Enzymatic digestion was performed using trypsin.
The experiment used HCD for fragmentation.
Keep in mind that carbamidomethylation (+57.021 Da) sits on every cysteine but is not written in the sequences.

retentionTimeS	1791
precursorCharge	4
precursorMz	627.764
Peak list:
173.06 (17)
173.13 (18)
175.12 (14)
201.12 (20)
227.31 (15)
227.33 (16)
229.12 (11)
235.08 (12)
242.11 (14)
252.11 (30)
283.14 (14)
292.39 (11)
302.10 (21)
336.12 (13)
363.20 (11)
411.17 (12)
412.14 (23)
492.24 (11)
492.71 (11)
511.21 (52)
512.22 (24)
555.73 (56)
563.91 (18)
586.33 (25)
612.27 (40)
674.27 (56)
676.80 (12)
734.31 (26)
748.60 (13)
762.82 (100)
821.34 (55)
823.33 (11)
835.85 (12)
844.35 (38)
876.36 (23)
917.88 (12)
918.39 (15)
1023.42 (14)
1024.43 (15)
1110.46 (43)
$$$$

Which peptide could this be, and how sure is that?
NHCVYFYGDEISFSCHETSR (almost certain)

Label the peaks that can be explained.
[(173.06, "int GD"), (173.13, "int IS-CO"), (175.12, "y1"), (201.12, "int IS"), (235.08, "b2-NH3"), (252.11, "b2"), (302.10, "int GDE"), (336.12, "int YGD"), (363.20, "y3"), (411.17, "b6++"), (412.14, "b3"), (492.24, "y4"), (492.71, "b7++"), (511.21, "b4"), (512.22, "y8++"), (555.73, "y9++"), (612.27, "y10++"), (674.27, "b5"), (676.80, "y11++"), (734.31, "y12++"), (762.82, "y13++"), (821.34, "b6"), (835.85, "y14-NH3++"), (844.35, "y14++"), (876.36, "y7"), (917.88, "y15++"), (1023.42, "y8"), (1024.43, "y8 M+1"), (1110.46, "y9")]

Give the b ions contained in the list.
b2, b3, b4, b5, b6 and b7.

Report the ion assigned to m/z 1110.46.
Ion y9 is the peak at m/z 1110.46: the last 9 residues (SFSCHETSR), charge 1+.